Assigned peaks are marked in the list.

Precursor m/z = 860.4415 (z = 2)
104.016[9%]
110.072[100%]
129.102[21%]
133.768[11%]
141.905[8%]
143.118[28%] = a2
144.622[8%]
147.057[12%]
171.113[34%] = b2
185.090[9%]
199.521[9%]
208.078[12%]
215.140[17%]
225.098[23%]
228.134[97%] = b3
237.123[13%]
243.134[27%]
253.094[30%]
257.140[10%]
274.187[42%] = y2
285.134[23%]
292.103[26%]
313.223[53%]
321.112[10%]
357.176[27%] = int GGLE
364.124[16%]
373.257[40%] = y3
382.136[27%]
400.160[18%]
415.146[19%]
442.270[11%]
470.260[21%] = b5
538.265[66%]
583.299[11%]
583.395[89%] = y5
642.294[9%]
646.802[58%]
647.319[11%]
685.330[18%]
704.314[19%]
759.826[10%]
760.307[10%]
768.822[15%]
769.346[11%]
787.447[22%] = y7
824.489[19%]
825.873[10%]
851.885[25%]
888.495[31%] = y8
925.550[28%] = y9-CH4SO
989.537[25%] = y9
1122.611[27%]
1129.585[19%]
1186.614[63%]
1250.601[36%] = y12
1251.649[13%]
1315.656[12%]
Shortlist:
#1 LGGLEGGM[+15.9949]TTGM[+15.9949]PIVVR (99%)
Elemental formula: C72H126N20O24S2 | Theoretical neutral mass: 1718.8695 Da | Explained intensity: 36% | Backbone bonds with an ion: 9 of 16 | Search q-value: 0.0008 | Protein: Chorismate synthase (aroC, P31104) | Species: Bacillus subtilis | Stretches of unproven order: L1-G2, L4-E5, G6-M8, G11-M12, P13-I14, V16-R17

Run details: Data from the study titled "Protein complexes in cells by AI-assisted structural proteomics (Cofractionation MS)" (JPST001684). The sample was obtained from Bacillus subtilis subsp. subtilis str. 168. Experimental condition: strain: 168. Protease used: trypsin. The experiment used Q Exactive as its mass spectrometer.